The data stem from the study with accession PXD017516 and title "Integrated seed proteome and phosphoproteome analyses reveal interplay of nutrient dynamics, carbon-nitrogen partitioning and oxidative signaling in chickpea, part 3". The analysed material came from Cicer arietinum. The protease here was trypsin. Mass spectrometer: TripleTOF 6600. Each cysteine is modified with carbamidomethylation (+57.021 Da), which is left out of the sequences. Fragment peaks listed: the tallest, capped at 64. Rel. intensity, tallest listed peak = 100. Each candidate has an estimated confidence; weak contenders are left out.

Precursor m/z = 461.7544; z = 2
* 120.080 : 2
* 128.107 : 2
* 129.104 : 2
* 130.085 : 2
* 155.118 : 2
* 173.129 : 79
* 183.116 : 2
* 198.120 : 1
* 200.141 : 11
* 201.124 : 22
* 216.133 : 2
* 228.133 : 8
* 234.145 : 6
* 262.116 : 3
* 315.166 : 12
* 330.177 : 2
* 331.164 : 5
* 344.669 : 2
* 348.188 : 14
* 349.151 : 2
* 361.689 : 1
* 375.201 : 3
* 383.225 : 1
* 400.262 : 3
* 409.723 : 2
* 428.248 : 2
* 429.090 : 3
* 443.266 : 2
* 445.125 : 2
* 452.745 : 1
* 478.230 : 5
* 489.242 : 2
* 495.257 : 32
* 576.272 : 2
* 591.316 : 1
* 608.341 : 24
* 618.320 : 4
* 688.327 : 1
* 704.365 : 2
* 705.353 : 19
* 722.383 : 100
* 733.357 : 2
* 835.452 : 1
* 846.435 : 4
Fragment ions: 234.15 y(2), 348.19 y(3), 495.26 y(4), 608.34 y(5), 722.38 y(6), 201.12 b(2), 315.17 b(3), 428.25 b(4), 129.10 y(1)-H2O, 130.09 y(1)-NH3, 216.13 y(2)-H2O, 330.18 y(3)-H2O, 331.16 y(3)-NH3, 478.23 y(4)-NH3, 591.32 y(5)-NH3, 704.37 y(6)-H2O, 705.35 y(6)-NH3, 409.72 y(7)-NH3++, 183.12 b(2)-H2O, 173.13 a(2), 452.75 prec-H2O++, 200.14 int(LN-CO), 228.13 int(LN), 349.15 int(FNS), 375.20 int(NIF), 120.08 F immonium
Top hit: SLNIFNSK 99%
Modified residues: none; Elemental formula: C41H67N11O13; Theoretical neutral mass: 921.4920 Da; Precursor mass error: +2.5 ppm; Intensity explained: 90%; Backbone bonds with an ion: 5 of 7; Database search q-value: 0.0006; Protein match: Puromycin-sensitive aminopeptidase (LOC101494387, A0A1S2YEN5); Residues: 364-371; Protein's organism: Cicer arietinum; Neutral mass: 921.494 Da